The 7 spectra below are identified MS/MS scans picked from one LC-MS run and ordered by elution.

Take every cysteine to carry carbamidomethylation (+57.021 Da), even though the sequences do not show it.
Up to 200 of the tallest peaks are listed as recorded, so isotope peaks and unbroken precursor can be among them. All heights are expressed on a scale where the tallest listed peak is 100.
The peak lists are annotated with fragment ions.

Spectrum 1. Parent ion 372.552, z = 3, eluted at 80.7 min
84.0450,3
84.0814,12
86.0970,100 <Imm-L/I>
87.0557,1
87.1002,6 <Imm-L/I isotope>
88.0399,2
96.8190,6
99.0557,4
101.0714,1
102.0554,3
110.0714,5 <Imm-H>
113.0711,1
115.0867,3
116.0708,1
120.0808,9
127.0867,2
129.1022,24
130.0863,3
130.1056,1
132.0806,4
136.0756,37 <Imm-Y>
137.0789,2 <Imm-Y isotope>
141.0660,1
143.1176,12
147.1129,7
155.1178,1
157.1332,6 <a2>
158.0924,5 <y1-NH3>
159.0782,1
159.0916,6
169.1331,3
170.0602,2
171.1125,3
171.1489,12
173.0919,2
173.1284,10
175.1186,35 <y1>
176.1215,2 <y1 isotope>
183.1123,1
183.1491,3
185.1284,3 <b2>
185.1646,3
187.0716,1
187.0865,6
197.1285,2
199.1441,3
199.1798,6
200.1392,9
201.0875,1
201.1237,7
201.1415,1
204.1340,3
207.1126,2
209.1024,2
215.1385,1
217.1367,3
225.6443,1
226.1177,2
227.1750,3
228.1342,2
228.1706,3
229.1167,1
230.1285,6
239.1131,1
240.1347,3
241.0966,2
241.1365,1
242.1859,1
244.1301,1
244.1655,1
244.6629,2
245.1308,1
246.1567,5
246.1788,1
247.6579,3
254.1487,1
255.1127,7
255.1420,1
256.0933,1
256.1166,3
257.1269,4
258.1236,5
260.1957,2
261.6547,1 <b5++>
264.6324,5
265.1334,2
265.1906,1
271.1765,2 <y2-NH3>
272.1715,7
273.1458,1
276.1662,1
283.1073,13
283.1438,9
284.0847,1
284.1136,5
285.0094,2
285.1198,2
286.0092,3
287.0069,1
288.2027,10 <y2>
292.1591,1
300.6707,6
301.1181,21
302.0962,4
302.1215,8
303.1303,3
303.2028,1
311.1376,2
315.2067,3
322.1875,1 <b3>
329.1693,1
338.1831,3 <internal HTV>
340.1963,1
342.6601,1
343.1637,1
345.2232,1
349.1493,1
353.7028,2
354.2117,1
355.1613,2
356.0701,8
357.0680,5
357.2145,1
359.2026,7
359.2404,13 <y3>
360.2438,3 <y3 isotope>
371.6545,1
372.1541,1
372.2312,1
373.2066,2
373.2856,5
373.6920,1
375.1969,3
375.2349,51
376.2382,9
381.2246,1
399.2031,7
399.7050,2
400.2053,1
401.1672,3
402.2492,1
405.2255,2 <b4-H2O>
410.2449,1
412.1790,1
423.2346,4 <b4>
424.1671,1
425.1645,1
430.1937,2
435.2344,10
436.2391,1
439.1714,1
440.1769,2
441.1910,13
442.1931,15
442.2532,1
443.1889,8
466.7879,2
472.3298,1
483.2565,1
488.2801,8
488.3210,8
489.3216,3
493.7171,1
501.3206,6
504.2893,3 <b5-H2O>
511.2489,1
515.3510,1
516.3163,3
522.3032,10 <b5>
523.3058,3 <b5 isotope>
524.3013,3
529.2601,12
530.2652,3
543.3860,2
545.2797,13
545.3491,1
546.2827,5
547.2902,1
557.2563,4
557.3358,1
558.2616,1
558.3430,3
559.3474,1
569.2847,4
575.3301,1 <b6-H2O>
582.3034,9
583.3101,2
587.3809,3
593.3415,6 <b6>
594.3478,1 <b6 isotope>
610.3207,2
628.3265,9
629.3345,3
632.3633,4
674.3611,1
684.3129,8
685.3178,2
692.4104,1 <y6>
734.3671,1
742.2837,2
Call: LAHTVAYALR with an M+1 precursor - strong, 90%

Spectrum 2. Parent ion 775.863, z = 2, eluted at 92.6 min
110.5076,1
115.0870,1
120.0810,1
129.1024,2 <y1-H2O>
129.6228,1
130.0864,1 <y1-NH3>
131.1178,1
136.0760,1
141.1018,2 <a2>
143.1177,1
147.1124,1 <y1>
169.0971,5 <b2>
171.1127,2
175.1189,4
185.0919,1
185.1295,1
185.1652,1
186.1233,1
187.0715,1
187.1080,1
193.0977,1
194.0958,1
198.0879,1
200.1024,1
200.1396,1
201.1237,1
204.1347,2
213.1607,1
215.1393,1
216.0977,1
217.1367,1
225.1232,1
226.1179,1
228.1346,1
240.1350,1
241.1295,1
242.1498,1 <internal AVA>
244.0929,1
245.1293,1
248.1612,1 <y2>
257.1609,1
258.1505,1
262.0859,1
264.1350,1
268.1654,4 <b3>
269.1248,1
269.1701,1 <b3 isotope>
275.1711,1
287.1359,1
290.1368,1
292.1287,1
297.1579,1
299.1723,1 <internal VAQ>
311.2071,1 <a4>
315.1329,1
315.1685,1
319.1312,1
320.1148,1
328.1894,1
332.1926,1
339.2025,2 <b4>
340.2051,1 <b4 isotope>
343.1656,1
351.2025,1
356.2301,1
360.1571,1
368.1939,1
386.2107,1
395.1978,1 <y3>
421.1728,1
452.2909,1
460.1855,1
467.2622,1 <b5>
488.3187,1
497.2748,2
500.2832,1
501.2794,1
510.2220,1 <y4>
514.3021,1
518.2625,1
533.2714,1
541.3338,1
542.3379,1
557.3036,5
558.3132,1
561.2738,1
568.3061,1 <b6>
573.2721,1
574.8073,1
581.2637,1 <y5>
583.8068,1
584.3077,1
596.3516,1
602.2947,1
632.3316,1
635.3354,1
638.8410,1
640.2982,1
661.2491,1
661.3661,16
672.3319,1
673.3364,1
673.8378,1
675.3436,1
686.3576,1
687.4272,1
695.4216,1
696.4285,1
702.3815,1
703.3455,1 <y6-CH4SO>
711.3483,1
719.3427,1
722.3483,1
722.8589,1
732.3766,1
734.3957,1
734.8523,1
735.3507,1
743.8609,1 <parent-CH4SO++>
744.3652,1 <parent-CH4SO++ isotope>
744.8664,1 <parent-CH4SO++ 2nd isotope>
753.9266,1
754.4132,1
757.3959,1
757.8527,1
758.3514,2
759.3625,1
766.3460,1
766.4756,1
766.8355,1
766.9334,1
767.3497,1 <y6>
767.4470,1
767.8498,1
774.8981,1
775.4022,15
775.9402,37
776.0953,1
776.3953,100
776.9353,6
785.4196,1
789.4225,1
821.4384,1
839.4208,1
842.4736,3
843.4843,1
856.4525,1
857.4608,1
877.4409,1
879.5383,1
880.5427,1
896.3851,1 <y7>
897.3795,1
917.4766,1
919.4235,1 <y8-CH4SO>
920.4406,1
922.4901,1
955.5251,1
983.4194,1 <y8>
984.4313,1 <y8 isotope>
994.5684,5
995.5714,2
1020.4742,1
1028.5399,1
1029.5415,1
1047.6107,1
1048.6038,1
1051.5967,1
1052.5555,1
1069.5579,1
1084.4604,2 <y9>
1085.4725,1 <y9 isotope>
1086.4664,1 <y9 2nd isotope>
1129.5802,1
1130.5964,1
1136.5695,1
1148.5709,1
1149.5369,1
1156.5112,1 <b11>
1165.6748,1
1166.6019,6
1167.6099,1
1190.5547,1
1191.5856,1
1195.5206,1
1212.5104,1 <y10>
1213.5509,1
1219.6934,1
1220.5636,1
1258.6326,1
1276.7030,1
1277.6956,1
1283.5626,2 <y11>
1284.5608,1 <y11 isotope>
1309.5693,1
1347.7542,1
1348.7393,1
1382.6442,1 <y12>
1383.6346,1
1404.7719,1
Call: PAVAQTSEWADM(ox)TK - very strong, 99%

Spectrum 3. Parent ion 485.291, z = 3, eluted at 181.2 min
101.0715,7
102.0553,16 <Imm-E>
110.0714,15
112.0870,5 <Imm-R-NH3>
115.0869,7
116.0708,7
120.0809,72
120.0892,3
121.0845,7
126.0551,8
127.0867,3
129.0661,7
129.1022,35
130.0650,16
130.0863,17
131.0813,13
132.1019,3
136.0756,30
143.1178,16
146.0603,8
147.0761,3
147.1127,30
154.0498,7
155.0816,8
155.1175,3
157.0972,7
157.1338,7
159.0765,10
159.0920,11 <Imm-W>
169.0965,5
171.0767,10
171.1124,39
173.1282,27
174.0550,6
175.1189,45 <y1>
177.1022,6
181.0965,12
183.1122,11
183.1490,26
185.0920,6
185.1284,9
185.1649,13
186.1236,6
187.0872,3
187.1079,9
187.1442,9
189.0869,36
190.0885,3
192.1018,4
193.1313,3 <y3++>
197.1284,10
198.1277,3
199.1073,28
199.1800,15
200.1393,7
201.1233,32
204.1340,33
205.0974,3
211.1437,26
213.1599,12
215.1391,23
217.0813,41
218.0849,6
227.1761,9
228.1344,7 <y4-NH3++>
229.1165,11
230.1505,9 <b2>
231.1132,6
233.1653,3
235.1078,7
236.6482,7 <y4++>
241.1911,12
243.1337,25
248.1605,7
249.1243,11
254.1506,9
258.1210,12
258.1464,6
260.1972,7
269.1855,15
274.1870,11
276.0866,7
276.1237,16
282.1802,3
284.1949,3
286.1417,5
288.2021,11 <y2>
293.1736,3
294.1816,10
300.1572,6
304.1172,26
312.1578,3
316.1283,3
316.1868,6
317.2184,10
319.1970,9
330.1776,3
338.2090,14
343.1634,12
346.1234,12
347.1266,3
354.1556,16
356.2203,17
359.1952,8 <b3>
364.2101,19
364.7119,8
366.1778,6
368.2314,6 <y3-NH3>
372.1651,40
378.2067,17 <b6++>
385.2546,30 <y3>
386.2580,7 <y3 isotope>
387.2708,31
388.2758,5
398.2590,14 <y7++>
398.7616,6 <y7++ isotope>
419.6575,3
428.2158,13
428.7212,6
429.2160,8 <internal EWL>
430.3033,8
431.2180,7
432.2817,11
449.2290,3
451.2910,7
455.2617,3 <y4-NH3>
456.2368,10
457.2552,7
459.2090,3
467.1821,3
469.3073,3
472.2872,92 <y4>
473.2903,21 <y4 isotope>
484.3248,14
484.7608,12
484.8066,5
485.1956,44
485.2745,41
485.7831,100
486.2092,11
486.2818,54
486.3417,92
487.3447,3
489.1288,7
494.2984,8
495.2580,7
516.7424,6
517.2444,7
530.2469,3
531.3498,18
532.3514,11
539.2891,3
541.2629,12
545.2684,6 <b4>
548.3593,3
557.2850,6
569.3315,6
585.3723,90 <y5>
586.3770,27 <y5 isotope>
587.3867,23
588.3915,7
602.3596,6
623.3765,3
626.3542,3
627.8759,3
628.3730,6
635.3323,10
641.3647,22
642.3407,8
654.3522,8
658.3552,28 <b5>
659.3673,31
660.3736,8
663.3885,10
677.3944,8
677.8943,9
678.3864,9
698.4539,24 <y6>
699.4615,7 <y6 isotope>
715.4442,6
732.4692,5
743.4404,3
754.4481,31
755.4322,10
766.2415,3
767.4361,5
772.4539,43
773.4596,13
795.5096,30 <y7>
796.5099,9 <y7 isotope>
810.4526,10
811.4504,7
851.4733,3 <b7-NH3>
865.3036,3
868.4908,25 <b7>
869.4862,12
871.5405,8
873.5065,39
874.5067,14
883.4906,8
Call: TKEWLPLISPLR with an M+1 precursor - very strong, 99%

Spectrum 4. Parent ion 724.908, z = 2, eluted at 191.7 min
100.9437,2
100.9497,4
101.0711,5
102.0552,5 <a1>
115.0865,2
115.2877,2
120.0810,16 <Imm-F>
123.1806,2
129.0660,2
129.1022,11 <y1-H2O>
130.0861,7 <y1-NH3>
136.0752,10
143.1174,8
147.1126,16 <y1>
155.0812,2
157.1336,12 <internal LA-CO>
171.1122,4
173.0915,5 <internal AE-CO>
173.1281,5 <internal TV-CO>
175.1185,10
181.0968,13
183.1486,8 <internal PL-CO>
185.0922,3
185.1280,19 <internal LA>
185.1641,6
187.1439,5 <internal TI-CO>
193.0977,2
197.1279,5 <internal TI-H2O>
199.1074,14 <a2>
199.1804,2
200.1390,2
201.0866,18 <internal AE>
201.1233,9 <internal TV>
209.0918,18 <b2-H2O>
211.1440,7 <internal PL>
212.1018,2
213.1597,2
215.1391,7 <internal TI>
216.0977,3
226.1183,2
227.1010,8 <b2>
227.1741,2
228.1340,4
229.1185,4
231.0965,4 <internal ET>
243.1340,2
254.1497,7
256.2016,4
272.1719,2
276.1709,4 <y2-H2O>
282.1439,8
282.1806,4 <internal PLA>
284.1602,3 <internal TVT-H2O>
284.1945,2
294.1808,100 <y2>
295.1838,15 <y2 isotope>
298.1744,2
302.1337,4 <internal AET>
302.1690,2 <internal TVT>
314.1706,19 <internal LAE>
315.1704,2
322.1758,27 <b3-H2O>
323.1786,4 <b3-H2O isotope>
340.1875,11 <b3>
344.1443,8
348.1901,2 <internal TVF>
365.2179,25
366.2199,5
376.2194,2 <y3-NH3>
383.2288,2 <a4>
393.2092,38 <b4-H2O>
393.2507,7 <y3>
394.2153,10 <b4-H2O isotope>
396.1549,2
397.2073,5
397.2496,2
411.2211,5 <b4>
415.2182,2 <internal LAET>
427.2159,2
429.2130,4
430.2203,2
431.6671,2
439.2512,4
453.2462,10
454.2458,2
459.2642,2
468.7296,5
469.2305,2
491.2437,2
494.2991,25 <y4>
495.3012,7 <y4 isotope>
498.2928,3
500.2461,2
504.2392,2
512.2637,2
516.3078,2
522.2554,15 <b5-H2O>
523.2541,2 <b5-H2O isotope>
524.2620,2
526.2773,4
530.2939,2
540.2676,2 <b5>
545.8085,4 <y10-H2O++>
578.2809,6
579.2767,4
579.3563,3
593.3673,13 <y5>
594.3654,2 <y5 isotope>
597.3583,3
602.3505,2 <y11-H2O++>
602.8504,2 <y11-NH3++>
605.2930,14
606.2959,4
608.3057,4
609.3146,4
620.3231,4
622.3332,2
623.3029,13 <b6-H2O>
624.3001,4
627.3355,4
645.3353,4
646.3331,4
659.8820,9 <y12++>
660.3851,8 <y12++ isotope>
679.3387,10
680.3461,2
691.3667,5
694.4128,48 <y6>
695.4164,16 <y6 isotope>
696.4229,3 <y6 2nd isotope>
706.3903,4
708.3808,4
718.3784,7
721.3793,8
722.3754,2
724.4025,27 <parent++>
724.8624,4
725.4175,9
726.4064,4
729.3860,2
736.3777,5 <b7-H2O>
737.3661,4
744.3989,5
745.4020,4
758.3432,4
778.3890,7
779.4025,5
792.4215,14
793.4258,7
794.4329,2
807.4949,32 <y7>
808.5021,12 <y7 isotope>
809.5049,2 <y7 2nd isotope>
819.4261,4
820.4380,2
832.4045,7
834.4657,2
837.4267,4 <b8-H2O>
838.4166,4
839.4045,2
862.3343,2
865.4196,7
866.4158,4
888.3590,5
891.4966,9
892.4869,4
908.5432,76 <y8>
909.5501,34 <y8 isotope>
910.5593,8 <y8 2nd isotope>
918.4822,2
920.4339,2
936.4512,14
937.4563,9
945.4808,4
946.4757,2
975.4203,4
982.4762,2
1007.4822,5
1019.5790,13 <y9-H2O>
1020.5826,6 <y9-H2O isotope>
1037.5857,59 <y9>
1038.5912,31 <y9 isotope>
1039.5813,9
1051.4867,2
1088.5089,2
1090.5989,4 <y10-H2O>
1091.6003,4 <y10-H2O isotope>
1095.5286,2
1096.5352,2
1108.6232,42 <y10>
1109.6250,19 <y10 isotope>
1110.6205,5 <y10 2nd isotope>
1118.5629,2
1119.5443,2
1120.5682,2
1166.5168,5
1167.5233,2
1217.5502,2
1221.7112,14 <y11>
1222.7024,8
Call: EPLAETITVTVFK with an M+1 precursor - very strong, 99%

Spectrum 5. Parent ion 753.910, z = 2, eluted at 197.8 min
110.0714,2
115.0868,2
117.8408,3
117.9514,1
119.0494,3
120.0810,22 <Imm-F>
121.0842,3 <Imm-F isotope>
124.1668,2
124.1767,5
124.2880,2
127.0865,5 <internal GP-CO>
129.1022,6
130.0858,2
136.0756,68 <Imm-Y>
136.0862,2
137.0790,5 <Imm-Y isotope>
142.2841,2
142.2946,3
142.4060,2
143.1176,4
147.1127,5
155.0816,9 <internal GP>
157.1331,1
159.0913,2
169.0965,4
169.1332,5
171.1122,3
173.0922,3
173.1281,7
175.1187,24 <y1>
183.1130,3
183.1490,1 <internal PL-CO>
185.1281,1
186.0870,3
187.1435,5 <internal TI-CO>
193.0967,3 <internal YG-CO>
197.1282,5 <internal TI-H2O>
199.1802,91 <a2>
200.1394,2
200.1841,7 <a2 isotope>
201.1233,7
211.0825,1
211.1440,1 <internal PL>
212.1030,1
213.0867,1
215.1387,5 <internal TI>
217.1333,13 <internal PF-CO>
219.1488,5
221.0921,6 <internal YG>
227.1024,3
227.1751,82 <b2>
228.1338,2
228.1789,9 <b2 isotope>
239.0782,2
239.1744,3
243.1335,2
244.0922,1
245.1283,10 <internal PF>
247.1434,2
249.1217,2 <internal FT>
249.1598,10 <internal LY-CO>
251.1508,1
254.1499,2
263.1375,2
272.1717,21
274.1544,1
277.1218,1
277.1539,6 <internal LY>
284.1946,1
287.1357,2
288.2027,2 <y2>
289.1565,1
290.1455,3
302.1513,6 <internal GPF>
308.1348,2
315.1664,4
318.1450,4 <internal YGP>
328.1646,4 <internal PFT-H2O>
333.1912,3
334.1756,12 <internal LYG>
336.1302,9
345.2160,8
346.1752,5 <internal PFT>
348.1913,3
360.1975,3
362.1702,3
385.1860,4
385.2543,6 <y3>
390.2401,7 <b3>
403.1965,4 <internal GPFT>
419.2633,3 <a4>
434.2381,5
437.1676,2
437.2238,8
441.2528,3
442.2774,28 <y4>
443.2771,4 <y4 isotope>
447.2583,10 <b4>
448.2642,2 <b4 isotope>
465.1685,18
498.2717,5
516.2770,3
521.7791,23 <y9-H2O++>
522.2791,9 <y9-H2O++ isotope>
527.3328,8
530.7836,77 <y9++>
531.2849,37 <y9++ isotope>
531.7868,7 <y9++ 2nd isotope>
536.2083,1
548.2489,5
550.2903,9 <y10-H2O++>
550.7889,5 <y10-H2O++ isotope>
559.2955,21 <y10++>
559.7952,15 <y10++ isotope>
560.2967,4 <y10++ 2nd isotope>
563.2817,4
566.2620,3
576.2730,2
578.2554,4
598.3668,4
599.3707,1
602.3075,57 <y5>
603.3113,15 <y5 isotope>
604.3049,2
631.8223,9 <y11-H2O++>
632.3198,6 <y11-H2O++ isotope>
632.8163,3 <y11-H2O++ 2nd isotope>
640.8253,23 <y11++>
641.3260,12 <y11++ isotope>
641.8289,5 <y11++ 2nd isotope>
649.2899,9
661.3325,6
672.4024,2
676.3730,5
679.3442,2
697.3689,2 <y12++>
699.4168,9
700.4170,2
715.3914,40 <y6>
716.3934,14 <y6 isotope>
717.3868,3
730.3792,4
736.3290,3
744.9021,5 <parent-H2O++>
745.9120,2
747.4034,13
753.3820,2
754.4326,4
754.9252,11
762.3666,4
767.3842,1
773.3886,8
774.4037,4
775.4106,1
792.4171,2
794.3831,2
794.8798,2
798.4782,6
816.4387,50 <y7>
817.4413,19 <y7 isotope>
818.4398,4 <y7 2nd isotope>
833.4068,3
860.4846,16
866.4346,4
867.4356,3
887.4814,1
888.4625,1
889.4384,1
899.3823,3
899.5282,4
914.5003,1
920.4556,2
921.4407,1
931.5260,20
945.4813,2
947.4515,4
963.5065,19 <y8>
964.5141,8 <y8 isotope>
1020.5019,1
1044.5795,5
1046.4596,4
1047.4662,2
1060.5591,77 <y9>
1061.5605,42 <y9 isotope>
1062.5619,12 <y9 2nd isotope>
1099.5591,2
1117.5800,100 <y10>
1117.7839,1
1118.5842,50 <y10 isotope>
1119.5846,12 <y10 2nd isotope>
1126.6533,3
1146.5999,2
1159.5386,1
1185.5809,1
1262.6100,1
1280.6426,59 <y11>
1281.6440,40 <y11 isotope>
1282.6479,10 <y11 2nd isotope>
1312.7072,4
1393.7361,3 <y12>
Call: LLYGPFTICGPLR - very strong, 99%

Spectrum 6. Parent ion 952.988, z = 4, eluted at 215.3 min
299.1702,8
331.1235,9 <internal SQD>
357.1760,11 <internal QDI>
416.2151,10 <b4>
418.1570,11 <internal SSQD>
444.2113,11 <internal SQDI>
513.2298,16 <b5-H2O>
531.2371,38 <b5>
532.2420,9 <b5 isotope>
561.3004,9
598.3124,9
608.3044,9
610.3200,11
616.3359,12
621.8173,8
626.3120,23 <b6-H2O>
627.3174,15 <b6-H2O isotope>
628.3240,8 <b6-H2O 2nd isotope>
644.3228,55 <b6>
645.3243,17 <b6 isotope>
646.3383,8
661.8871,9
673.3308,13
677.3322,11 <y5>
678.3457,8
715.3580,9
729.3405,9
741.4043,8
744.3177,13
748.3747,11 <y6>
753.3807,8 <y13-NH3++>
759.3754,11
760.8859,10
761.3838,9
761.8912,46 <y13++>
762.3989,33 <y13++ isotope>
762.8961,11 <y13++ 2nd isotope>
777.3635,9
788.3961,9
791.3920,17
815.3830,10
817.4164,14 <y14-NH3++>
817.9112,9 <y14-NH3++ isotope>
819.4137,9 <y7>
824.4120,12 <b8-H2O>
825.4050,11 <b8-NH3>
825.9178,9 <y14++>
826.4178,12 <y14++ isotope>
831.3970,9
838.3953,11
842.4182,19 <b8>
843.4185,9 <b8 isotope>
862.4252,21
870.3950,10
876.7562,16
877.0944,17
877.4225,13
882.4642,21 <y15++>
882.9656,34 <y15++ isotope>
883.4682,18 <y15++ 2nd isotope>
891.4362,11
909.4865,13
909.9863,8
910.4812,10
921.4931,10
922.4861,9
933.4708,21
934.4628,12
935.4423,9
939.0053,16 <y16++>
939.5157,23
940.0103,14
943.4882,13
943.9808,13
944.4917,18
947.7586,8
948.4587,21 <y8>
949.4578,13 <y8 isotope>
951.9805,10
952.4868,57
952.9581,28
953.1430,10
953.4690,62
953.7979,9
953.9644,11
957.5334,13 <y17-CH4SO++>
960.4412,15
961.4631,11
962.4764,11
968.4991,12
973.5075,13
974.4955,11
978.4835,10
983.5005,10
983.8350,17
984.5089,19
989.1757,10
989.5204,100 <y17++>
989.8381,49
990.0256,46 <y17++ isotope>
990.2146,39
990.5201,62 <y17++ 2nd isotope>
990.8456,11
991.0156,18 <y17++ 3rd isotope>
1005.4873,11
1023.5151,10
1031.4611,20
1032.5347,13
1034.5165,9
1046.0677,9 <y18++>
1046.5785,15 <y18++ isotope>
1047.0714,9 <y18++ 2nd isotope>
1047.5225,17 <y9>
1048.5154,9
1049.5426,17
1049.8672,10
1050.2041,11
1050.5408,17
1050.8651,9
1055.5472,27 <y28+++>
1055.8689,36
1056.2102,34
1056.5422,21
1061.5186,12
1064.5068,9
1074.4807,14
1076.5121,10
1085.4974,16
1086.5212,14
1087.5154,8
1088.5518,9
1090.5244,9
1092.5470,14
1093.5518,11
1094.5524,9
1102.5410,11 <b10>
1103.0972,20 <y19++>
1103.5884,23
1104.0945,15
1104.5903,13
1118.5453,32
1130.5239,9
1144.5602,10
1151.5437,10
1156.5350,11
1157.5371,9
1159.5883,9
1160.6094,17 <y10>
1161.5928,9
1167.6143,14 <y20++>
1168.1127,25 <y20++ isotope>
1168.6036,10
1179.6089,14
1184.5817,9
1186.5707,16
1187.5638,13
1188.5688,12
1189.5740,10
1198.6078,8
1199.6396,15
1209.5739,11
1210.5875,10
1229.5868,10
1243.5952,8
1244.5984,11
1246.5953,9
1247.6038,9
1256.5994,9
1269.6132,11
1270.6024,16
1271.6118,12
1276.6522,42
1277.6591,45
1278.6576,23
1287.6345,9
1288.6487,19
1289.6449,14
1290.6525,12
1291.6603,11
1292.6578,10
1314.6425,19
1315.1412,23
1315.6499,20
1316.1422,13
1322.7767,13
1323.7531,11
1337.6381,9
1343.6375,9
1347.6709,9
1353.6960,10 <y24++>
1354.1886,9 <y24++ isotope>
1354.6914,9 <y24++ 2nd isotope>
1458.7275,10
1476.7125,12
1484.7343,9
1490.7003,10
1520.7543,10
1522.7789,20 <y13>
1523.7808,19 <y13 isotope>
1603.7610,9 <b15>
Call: LSSQDIPTPYN(deam)GSLENLTIIQPHQIVEAAQQM(ox)VR with an M+1 precursor - strong, 85%

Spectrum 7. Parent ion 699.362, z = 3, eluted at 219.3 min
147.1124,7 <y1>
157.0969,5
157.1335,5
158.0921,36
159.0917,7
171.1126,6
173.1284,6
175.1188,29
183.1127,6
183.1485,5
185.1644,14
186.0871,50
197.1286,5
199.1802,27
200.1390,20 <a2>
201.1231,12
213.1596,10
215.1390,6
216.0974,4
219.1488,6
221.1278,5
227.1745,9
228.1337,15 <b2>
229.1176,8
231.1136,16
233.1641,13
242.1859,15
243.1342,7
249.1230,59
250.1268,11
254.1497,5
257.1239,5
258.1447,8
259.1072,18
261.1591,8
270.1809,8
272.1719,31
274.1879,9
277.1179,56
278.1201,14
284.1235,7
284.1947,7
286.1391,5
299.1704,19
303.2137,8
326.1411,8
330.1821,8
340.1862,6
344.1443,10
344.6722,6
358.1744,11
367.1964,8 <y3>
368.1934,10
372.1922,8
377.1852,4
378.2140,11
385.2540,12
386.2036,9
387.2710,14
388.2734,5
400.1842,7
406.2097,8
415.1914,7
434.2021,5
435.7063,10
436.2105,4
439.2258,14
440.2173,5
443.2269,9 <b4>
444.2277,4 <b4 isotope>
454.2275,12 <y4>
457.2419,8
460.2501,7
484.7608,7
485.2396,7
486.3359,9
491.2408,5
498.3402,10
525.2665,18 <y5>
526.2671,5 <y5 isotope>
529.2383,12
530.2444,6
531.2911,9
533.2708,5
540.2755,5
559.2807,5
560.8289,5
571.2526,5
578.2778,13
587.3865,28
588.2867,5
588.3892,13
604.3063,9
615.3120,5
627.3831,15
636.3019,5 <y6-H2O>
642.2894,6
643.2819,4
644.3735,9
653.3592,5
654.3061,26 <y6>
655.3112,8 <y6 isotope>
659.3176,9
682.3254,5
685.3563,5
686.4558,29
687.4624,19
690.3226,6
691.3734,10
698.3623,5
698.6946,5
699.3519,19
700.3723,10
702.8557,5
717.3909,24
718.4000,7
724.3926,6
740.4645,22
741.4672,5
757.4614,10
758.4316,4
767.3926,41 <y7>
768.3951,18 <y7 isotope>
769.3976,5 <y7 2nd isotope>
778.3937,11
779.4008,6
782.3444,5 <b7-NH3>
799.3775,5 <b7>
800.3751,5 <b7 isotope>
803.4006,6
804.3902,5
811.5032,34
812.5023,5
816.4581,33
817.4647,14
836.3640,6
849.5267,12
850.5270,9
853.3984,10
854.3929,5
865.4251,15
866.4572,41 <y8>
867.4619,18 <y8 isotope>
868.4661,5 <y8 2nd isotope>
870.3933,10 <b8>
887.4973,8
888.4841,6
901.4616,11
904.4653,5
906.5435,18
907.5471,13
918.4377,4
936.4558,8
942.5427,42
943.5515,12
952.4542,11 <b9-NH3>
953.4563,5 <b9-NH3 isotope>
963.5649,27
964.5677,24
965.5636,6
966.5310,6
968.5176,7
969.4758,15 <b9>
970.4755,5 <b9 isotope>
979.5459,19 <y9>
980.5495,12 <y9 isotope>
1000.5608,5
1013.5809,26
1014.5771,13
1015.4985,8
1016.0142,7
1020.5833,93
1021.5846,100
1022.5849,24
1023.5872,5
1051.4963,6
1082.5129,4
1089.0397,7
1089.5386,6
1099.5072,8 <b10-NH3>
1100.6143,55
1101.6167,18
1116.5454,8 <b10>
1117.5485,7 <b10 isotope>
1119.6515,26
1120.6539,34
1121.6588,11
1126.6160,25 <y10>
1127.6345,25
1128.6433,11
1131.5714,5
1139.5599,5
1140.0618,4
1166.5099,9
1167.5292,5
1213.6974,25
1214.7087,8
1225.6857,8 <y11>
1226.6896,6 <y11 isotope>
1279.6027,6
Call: NLNTNNQAVFIVLEASGYK with an M+1 precursor - very strong, 99%

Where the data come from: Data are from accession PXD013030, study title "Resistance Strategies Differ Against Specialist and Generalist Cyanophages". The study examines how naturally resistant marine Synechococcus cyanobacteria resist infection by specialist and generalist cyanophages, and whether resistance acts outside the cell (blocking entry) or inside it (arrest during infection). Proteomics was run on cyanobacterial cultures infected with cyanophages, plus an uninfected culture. The sample: organism: Synechococcus; treatment: cyanophage infection. The peptides come from proteins digested with trypsin. Spectra were acquired by HCD fragmentation; the instrument was Q Exactive.